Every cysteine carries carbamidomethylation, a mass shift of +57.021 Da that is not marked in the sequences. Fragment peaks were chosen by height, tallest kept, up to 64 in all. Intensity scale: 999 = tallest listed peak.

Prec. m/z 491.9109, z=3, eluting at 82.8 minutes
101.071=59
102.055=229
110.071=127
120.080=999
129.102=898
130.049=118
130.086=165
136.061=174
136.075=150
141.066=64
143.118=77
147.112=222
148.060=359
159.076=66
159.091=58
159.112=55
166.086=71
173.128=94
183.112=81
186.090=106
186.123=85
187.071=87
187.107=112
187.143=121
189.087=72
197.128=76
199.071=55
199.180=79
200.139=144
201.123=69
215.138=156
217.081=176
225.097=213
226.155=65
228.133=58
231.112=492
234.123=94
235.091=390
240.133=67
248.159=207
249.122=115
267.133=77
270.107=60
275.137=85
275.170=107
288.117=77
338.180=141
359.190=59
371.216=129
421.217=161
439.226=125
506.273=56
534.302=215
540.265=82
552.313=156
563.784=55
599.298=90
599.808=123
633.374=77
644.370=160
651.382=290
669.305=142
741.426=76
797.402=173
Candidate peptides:
  EFADTLKEYETK (90%)
PTMs: none
Monoisotopic mass: 1472.7035 Da
Mass error: +5.0 ppm
Backbone bonds with an ion: 8 of 11
Source protein: UPF0111 protein YkaA (ykaA, O34454)
Protein's organism: Bacillus subtilis
Explained peaks:
a1 102.055
F immonium 120.080
y1-18 129.102
y1-17 130.086
Y immonium 136.075
y1 147.112
y2 248.159
a2 249.122
int ADT-18 270.107
int ADT 288.117
y3-18 359.190
y8(2+) 506.273
y4 540.265
y9(2+) 563.784
y10(2+) 599.298
y5 669.305
y6 797.402

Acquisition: The sample was sourced from Bacillus subtilis subsp. subtilis str. 168. Recorded for this sample: strain: 168 trp+; material: cells (intracellular proteins); extract: Lys-C digest; method: Q Exactive, HCD. The peptide ions were fragmented by HCD.